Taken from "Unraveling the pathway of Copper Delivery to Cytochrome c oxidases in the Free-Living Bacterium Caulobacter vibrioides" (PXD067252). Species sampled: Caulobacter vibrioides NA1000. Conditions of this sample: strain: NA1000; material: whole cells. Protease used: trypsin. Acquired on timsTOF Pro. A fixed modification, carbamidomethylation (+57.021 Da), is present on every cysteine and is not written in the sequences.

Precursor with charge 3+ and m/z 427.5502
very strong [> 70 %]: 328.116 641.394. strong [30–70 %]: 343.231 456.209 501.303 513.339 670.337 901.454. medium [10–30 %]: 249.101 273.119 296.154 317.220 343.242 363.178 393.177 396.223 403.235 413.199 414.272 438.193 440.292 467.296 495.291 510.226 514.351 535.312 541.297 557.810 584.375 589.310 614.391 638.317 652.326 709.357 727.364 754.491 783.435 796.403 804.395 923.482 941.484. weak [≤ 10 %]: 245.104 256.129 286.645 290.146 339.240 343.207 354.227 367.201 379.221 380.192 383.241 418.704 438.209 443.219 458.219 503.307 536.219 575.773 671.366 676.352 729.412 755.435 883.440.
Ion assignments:
  290.146 y2 +DR
  403.235 y3 +I
  589.310 y4 +W
  676.352 y5 +S
  804.395 y6 +Q
  901.454 y7 +P
  380.192 b3 +IEH
  273.119 y2-NH3
  286.645 y4-NH3++
  883.440 y7-H2O
  575.773 y9-NH3++
Peptide: IEHPQSWIDR
ID confidence: fairly confident, 90%
Other contenders: none in contention
Cleavages seen: 6 of 9
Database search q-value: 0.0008
Order not shown by the fragments: I1-H3, D9-R10
Probable second peptide in the scan: TLGAPVAVK, charge 2, m/z 428.27; its peaks: y3 317.220, y5 513.339, y6 584.375, y7 641.394